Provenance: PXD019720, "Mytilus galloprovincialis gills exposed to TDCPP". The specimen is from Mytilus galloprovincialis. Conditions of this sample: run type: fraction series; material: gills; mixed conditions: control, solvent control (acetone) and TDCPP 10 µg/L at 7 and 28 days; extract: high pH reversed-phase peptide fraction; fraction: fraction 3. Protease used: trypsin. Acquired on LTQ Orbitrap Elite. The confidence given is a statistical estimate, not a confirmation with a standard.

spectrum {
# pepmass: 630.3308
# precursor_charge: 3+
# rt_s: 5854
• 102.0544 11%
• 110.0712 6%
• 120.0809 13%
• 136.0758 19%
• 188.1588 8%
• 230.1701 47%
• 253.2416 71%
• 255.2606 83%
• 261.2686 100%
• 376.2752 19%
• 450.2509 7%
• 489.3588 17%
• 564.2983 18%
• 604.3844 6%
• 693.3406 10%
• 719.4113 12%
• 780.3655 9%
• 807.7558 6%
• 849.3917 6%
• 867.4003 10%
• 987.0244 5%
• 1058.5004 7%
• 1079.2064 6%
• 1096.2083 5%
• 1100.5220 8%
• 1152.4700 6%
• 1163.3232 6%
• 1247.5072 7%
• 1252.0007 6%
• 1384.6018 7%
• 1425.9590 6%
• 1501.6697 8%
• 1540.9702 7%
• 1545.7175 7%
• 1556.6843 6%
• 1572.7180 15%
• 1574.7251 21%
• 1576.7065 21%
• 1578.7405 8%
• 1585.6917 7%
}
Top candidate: (+229.16)-GYNESSFRDDLK(+229.16) - very strong, 99%
PTMs: a TMT 6/10/11-plex tag on the N-terminus and a TMT 6/10/11-plex tag on K12 | Share of listed intensity explained: 31% | Backbone bonds with an ion: 9 of 11 | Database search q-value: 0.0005 | Protein match: Dynein heavy chain AAA module D4 domain-containing protein (MGAL_10B039395, A0A8B6DM98) | Residues the ladder does not order: G1-Y2, F7-R8
Assigned peaks:
y1 376.28
y2 489.36
y3 604.38
y4 719.41
b2 450.25
b3 564.30
b4 693.34
b5 780.37
b6 867.40
b6-H2O 849.39
Imm-E 102.05
Imm-F 120.08
Imm-Y 136.08
intact tag 230.17